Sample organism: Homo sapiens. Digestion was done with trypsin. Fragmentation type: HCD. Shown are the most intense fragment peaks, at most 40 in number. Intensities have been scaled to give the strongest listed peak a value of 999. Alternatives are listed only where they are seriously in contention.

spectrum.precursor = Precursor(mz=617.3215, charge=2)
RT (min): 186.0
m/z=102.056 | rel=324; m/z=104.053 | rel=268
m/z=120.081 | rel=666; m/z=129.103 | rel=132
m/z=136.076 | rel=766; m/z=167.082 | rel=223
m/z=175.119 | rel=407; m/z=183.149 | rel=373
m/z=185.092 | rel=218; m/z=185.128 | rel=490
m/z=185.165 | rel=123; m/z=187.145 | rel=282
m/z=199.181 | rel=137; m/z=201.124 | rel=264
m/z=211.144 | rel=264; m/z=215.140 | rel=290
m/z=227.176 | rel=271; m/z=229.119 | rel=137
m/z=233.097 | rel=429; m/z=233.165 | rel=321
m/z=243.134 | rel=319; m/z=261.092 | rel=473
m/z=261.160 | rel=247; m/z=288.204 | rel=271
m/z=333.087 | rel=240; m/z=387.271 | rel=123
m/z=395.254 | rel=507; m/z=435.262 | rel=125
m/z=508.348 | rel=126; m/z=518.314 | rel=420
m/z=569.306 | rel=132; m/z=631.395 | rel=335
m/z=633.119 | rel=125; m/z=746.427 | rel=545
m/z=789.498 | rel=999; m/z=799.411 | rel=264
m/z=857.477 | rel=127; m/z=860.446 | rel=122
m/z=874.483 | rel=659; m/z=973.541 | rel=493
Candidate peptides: {"EMVQN(deam)LMVLR": "98%"}
Elemental formula: C52H92N14O16S2
Theoretical neutral mass: 1232.6257 Da
Precursor mass error: +2.2 ppm
Explained intensity: 36%
Protein's organism: Homo sapiens
Precursor neutral mass: 1232.628 Da
Order taken from the database: E1-M2
What each peak is: 175.119: y1, 288.204: y2, 387.271: y3, 518.314: y4, 631.395: y5, 746.427: y6, 874.483: y7, 973.541: y8, 261.092: b2, 102.056: a1, 233.097: a2, 104.053: M immonium